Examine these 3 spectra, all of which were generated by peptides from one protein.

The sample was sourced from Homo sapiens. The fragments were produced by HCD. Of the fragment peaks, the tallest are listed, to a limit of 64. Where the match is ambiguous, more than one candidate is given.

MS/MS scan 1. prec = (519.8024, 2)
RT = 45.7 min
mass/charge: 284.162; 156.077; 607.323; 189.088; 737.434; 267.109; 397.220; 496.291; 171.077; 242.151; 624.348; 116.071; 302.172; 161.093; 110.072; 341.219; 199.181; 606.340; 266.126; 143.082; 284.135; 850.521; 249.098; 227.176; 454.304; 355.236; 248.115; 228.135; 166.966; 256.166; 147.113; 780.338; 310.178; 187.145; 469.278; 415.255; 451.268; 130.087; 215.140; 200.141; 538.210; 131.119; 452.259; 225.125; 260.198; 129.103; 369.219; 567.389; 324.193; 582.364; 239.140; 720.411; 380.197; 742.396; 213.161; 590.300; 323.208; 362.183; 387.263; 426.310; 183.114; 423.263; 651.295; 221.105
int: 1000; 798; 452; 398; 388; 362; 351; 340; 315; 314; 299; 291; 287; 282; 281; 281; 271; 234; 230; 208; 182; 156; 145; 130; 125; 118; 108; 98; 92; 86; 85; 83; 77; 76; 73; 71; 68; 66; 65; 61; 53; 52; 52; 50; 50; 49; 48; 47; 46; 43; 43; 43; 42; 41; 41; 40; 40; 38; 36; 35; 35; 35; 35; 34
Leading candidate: STLLQVLQH - confident, 99%
Explained peaks: 156.077: y1; 284.135: y2; 397.220: y3; 496.291: y4; 624.348: y5; 737.434: y6; 369.219: y6^2; 850.521: y7; 189.088: b2; 302.172: b3; 415.255: b4; 266.126: y2-H2O; 267.109: y2-NH3; 380.197: y3-NH3; 607.323: y5-NH3; 720.411: y6-NH3; 171.077: b2-H2O; 284.162: b3-H2O; 161.093: a2; 387.263: a4; 187.145: int. TL-CO; 199.181: int. LL-CO; 200.141: int. QV-CO; 213.161: int. VL; 215.140: int. TL; 227.176: int. LL; 228.135: int. QV; 242.151: int. LQ; 341.219: int. LQV; 355.236: int. LLQ; 454.304: int. LLQV; 469.278: int. QVLQ; 110.072: imm. H

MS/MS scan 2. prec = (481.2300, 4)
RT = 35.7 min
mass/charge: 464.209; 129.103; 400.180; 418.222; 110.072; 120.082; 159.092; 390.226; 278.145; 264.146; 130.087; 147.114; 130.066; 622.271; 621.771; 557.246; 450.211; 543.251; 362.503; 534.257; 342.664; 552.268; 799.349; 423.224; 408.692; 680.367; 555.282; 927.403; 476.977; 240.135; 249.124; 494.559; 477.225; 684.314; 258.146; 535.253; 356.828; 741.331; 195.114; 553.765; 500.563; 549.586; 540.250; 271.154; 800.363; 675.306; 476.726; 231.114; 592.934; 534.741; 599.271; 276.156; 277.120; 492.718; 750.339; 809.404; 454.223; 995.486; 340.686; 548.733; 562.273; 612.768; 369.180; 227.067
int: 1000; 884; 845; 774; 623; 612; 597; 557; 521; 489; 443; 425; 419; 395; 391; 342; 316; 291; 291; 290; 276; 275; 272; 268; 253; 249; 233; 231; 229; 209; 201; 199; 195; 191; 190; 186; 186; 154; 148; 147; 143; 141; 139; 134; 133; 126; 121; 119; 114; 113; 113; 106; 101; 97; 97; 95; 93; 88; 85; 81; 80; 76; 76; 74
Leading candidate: RGGFHEDQWEKEFEK - confident, 99%
Explained peaks: 147.114: y1; 276.156: y2; 423.224: y3; 552.268: y4; 680.367: y5; 340.686: y5^2; 809.404: y6; 995.486: y7; 562.273: y8^2; 271.154: b3; 418.222: b4; 555.282: b5; 278.145: b5^2; 684.314: b6; 342.664: b6^2; 799.349: b7; 400.180: b7^2; 927.403: b8; 464.209: b8^2; 557.246: b9^2; 621.771: b10^2; 750.339: b12^2; 500.563: b12^3; 549.586: b13^3; 129.103: y1-H2O; 130.087: y1-NH3; 258.146: y2-H2O; 130.066: y2-NH3^2; 534.257: y4-H2O; 553.765: y8-NH3^2; 675.306: y10-H2O^2; 548.733: b9-NH3^2; 612.768: b10-H2O^2; 741.331: b12-H2O^2; 390.226: a4; 476.726: precursor-H2O^4; 476.977: precursor-NH3^4; 249.124: int. EF-CO; 277.120: int. EF; 110.072: imm. H; 120.082: imm. F; 159.092: imm. W; 477.225: precursor-NH3^4 iso1; 622.271: b10^2 iso1

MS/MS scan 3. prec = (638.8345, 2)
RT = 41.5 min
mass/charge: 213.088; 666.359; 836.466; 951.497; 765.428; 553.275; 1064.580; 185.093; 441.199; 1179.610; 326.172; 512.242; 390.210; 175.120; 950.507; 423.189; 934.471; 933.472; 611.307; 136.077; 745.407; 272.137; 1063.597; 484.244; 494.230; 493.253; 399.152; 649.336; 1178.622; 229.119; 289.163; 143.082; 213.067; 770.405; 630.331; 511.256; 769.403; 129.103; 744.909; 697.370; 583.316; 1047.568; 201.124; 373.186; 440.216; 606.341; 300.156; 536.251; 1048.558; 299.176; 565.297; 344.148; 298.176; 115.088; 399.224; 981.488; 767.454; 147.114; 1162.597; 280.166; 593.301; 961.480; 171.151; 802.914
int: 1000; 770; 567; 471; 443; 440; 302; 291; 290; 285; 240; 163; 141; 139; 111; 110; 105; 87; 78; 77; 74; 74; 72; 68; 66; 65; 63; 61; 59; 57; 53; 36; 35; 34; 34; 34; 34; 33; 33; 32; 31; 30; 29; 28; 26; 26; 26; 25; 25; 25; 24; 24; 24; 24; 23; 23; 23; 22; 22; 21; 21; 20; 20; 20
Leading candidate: PDLN[Deamidated]AVLYTNR - confident, 99%
Explained peaks: 175.120: y1; 289.163: y2; 390.210: y3; 553.275: y4; 666.359: y5; 765.428: y6; 836.466: y7; 951.497: y8; 1064.580: y9; 1179.610: y10; 213.088: b2; 326.172: b3; 441.199: b4; 512.242: b5; 611.307: b6; 272.137: y2-NH3; 373.186: y3-NH3; 536.251: y4-NH3; 649.336: y5-NH3; 934.471: y8-NH3; 423.189: b4-H2O; 494.230: b5-H2O; 593.301: b6-H2O; 185.093: a2; 298.176: a3; 484.244: a5; 201.124: int. DL-CO; 229.119: int. DL; 300.156: int. LN[Deamidated]A; 344.148: int. DLN[Deamidated]; 399.224: int. LN[Deamidated]AV; 136.077: imm. Y

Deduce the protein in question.
Tetratricopeptide repeat protein 4 (TTC4, O95801).

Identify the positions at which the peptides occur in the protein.
RGGFHEDQWEKEFEK (27-41), PDLNAVLYTNR (113-123), STLLQVLQH (344-352).

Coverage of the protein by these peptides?
The covered part amounts to 35 of 387 residues (9%).